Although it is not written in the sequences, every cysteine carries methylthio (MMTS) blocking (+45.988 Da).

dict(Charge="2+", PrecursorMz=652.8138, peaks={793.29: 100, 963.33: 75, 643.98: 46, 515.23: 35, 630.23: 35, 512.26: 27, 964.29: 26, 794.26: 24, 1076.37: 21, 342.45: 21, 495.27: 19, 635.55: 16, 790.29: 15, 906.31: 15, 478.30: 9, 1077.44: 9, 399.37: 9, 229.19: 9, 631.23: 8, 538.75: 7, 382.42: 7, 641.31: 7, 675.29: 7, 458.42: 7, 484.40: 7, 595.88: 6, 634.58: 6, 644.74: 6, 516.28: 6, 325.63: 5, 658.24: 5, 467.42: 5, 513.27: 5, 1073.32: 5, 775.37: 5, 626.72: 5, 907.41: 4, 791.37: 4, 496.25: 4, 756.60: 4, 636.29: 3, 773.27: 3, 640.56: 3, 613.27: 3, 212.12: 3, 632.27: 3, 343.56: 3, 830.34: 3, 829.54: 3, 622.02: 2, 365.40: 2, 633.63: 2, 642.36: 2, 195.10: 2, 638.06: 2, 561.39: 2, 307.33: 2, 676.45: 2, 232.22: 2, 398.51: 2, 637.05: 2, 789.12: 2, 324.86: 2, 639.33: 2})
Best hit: NNLGIYDGPEGR
Reliability: confident
Elemental formula: C55H85N17O20
Monoisotopic mass: 1303.6157 Da
Error: -2.0 ppm
Bonds covered: 7 of 11
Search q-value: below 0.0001
Measured neutral mass: 1303.613 Da
Order taken from the database: G8-E10, G11-R12
What each peak is:
m/z 212.12: b2-17
m/z 229.19: b2
m/z 232.22: y2
m/z 399.37: b4
m/z 495.27: b5-17
m/z 496.25: b5-17 iso1
m/z 512.26: b5
m/z 513.27: b5 iso1
m/z 515.23: y5
m/z 516.28: y5 iso1
m/z 613.27: y6-17
m/z 630.23: y6
m/z 631.23: y6 iso1
m/z 643.98: parent-18^2
m/z 658.24: b6-17
m/z 675.29: b6
m/z 676.45: b6 iso1
m/z 773.27: b7-17
m/z 775.37: y7-18
m/z 790.29: b7
m/z 791.37: b7 iso1
m/z 793.29: y7
m/z 794.26: y7 iso1
m/z 830.34: b8-17
m/z 906.31: y8
m/z 907.41: y8 iso1
m/z 963.33: y9
m/z 964.29: y9 iso1
m/z 1073.32: b10
m/z 1076.37: y10
m/z 1077.44: y10 iso1

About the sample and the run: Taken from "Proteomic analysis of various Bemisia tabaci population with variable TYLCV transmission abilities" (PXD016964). The sample comes from Bemisia tabaci. Sample conditions: material: whole adult insects; medium: cotton seedlings. The proteins had been digested by trypsin. Source instrument: LTQ Orbitrap Velos. Fragments were measured at unit resolution, so match them within 0.5 m/z.